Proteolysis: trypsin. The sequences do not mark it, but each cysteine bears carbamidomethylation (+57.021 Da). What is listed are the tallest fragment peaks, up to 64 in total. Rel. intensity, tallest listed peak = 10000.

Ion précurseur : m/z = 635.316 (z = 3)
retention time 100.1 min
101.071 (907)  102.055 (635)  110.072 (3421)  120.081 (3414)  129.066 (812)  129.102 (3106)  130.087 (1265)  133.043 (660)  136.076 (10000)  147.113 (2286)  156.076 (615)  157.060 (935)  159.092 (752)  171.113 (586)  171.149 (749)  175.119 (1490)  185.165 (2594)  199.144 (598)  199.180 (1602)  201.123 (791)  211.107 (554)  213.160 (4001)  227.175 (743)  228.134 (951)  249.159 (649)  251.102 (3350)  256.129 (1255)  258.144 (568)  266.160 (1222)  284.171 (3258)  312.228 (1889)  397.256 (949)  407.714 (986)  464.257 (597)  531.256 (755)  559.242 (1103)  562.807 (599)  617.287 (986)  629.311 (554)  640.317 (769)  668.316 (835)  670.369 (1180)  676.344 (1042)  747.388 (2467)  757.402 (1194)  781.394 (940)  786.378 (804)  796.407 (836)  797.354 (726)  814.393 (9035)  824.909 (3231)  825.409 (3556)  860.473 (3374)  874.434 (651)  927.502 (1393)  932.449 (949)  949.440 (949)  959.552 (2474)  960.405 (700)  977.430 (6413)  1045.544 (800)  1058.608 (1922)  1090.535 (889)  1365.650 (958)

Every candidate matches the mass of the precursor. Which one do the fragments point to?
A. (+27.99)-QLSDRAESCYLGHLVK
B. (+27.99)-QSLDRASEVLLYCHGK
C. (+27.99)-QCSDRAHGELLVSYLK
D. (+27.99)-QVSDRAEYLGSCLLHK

The answer is D. Matches among the b and y ions: 3 for A, 4 for B, 3 for C and 14 for D.

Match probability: 0.85
Explained peaks: immonium Q (101.071), immonium E (102.055), immonium H (110.072), a1 (129.066), y1-H2O (129.102), y1-NH3 (130.087), immonium C(cam) (133.043), immonium Y (136.076), y1 (147.113), b1 (157.060), internal LG (171.113), internal LL-CO (199.180), internal LL (227.175), a2 (228.134), b2 (256.129), internal LGS (258.144), y2-H2O (266.160), y2 (284.171), y3 (397.256), y7^2 (407.714), y8^2 (464.257), parent-H2O^3 (629.311), y5 (670.369), y6 (757.402), y13^2 (781.394), y7-H2O (796.407), y14^2 (824.909), y14^2 M+1 (825.409), y15^2 (874.434), y8 (927.502), a8 (949.440), b8-NH3 (960.405), b8 (977.430)